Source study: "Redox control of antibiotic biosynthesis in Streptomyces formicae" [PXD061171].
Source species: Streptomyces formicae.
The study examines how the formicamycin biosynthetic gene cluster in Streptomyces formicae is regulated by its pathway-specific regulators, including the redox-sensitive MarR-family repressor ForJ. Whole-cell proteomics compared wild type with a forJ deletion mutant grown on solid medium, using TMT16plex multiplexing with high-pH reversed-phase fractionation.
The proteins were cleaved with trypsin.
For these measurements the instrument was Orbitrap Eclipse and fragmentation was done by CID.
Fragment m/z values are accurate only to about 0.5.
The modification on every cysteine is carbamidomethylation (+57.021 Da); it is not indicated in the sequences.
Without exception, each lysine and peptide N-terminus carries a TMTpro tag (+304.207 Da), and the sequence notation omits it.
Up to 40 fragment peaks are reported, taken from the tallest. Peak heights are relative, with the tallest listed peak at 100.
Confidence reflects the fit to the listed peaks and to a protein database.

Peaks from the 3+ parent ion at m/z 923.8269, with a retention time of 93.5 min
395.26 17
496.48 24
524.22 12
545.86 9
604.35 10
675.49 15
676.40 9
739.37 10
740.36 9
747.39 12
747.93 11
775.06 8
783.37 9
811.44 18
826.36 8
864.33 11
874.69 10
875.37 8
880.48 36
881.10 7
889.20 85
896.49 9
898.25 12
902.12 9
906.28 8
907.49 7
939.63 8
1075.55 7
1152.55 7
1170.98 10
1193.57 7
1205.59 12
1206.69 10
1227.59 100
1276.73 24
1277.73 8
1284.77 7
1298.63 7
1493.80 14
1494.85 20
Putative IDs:
1. SLVAMNAVDAPATWVLSNHDVVR: 90%
Theoretical neutral mass: 2768.4604 Da | Precursor mass error: -0.6 ppm | Explained intensity: 32% | Cleavages seen: 10 of 22 | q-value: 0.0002 | Protein match: Alpha-glucosidase (KY5_2226, A0A291Q728) | Protein positions: 319-341 | Organism: Streptomyces formicae
Assigned peaks: b7 2+ = 496.48, b8 2+ = 545.86, b3 = 604.35, b4 = 675.49, b4 M+1 = 676.40, y6 = 739.37, y13 2+ = 747.39, y14 2+ = 783.37, y7 = 826.36, y16-H2O 2+ = 881.10, y8 = 939.63, b9 = 1205.59, b9 M+1 = 1206.69, b10 = 1276.73, b10 M+1 = 1277.73, b22 2+ = 1298.63, y13 = 1493.80